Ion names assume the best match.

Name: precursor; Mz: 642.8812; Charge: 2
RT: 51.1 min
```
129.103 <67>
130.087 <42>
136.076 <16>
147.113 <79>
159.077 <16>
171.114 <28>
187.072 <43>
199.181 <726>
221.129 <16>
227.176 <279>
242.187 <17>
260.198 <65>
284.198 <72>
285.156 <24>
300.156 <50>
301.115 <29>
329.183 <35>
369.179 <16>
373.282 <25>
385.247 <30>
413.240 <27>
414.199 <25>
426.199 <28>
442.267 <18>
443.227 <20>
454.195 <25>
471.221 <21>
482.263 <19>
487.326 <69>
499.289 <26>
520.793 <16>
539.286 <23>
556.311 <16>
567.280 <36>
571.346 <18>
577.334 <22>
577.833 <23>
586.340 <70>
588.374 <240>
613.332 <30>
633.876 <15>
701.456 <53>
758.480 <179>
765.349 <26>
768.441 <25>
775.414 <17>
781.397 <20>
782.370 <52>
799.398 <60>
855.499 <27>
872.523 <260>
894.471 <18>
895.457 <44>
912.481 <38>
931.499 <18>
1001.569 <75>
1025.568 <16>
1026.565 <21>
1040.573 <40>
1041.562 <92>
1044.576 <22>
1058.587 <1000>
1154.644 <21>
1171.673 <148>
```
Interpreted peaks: 147.113 (y1+), 260.198 (y2+), 373.282 (y3+), 487.326 (y4+), 588.374 (y5+), 701.456 (y6+), 758.480 (y7+), 872.523 (y8+), 1001.569 (y9+), 1058.587 (y10+), 1171.673 (y11+), 586.340 (y11++), 227.176 (b2+), 284.198 (b3+), 413.240 (b4+), 912.481 (b9+), 1025.568 (b10+), 129.103 (y1-H2O+), 130.087 (y1-NH3+), 242.187 (y2-H2O+), 571.346 (y5-NH3+), 855.499 (y8-NH3+), 1040.573 (y10-H2O+), 1041.562 (y10-NH3+), 520.793 (y10-H2O++), 1154.644 (y11-NH3+), 577.334 (y11-H2O++), 577.833 (y11-NH3++), 567.280 (b6-NH3+), 894.471 (b9-H2O+), 895.457 (b9-NH3+), 199.181 (a2+), 385.247 (a4+), 633.876 (precursor-H2O++), 159.077 (int GE-CO), 171.114 (int LG), 187.072 (int GE), 285.156 (int NGI), 300.156 (int LGE), 301.115 (int GEN), 329.183 (int ITN), 414.199 (int LGEN), 442.267 (int ITNL)
Peptide: ILGENGITNLIK
Assignment confidence: 0.99
Modifications: none
Calculated mass: 1283.7449 Da
Precursor error: +2.3 ppm
Intensity explained: 89%
From protein: L-lactate dehydrogenase A-like 6B (LDHAL6B, Q9BYZ2)

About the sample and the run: Species of origin: Homo sapiens. The spectra were recorded with HCD fragmentation.